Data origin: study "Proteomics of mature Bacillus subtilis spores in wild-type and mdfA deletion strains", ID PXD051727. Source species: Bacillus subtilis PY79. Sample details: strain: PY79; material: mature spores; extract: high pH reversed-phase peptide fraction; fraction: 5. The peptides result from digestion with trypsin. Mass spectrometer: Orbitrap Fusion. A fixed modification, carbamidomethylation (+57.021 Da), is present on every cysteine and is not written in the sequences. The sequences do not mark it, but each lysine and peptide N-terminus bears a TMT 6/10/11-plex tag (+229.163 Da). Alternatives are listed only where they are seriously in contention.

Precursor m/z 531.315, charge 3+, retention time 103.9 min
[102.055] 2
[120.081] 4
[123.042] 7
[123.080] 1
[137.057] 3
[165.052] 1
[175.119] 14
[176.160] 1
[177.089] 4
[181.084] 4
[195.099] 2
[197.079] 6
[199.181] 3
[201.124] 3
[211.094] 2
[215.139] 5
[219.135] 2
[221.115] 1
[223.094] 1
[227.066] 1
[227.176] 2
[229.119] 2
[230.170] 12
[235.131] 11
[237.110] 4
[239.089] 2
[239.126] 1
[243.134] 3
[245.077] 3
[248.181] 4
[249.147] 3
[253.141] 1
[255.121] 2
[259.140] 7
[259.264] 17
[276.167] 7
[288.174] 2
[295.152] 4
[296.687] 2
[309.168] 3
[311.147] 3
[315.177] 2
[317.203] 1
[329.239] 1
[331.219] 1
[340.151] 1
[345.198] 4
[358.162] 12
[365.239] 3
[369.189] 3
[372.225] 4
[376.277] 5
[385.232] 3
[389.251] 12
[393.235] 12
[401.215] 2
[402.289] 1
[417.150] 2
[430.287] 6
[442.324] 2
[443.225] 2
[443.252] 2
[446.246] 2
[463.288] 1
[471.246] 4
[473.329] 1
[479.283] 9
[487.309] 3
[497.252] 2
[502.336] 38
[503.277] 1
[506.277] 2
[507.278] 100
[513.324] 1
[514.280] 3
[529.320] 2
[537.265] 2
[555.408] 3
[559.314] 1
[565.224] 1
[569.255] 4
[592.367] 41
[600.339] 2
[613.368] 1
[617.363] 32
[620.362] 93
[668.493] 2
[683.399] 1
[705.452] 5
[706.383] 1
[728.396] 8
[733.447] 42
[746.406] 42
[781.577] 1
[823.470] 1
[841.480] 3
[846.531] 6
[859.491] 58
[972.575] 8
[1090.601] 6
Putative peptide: YNILLEDLLTR
Confidence: almost certain
Modifications: only the fixed ones; Elemental formula: C70[13C]4H123N16[15N]O21; Calculated monoisotopic mass: 1590.9184 Da; Matched intensity: 78%; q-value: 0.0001; Protein: Putative peptidyl-prolyl cis-trans isomerase YacD (yacD, P37566); Location: 121-131; Taxon: Bacillus subtilis; Observed mass: 1590.923 Da; Order taken from the database: none
Fragment ions: immonium E = 102.06; y1 = 175.12; internal IL-CO = 199.18; internal DL-CO = 201.12; internal LT = 215.14; internal ED-H2O = 227.07; internal IL = 227.18; internal DL = 229.12; cleaved tag = 230.17; internal LE = 243.13; internal ED = 245.08; y2-NH3 = 259.14; y2 = 276.17; internal LED-H2O = 340.15; internal LED = 358.16; a1 = 365.24; y3-NH3 = 372.23; y3 = 389.25; b1 = 393.24; internal DLLT = 443.25; internal LLED = 471.25; a2 = 479.28; y4 = 502.34; b2 = 507.28; a3 = 592.37; y5-NH3 = 600.34; y5 = 617.36; b3 = 620.36; a4 = 705.45; y6-H2O = 728.40; b4 = 733.45; y6 = 746.41; y7-H2O = 841.48; b5 = 846.53; y7 = 859.49; y8 = 972.58; b7 = 1090.60